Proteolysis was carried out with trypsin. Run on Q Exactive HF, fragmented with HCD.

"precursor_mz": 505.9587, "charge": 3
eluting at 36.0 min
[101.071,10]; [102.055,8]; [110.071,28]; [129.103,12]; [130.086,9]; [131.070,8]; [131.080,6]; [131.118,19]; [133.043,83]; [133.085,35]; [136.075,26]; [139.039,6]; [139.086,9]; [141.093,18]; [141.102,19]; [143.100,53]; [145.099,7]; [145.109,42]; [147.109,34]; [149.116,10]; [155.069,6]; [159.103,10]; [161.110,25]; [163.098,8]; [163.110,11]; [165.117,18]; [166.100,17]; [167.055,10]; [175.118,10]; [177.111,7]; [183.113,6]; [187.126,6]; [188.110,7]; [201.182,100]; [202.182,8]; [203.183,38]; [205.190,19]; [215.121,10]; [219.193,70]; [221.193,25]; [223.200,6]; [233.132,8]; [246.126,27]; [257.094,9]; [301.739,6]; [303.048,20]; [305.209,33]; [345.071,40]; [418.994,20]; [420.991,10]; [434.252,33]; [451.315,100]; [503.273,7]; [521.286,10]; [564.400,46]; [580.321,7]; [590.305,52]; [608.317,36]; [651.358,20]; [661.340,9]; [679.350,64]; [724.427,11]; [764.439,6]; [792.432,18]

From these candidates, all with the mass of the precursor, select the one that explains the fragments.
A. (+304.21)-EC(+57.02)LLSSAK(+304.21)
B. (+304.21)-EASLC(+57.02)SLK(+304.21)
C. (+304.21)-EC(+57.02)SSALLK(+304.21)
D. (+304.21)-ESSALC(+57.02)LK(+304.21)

It's D: (+304.21)-ESSALC(+57.02)LK(+304.21). Matching b and y ions: 2 for A, 3 for B, 3 for C and 8 for D.

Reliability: 0.99
What each peak is:
451.32,y1
564.40,y2
724.43,y3
434.25,b1
521.29,b2
608.32,b3
679.35,b4
792.43,b5
503.27,b2-H2O
590.31,b3-H2O
661.34,b4-H2O
580.32,a3
651.36,a4
764.44,a5
102.06,immonium E
133.04,immonium C(cam)
305.21,cleaved tag